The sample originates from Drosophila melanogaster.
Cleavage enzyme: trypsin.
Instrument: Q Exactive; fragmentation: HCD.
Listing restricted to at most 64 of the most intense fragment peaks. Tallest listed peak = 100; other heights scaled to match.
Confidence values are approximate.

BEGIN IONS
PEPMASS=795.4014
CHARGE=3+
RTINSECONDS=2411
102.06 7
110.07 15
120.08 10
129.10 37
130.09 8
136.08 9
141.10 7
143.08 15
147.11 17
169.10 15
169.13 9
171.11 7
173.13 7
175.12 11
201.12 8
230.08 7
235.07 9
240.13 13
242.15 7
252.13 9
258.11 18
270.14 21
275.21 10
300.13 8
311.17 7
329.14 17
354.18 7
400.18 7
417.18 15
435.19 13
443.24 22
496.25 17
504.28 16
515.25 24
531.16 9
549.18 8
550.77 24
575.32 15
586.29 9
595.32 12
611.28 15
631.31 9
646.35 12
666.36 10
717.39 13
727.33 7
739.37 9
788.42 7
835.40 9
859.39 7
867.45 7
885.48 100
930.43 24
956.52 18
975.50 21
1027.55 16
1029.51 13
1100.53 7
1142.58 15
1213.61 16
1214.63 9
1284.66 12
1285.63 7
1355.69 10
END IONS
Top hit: LSSM(+15.99)PVGGGGAVAAADAAPAAAAGGDKK, secure, 99%
Formula: C99H166N30O36S
Error: +0.9 ppm
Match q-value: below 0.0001
Fragment ions:
885.48	y10
129.10	y1-H2O
930.43	b11
443.24	y10++
975.50	y24++
270.14	b3-H2O
956.52	y11
258.11	internal AAD
329.14	internal AAAD
147.11	y1
504.28	y5
1213.61	y14
1027.55	y12
1142.58	y13
143.08	internal AA
169.10	internal AP
575.32	y6
417.18	b4-H2O
717.39	y8
1029.51	b12
435.19	b4
240.13	internal AAP
646.35	y7
1284.66	y15
1355.69	y16
275.21	y2
631.31	b6
235.07	internal SM(+15.99)
201.12	b2
130.09	y1-NH3
311.17	internal PVGG
727.33	b8-H2O
173.13	a2
788.42	y9
1100.53	b13
141.10	internal AP-CO
230.08	internal GGD
171.11	internal AV
242.15	internal AVA
859.39	b10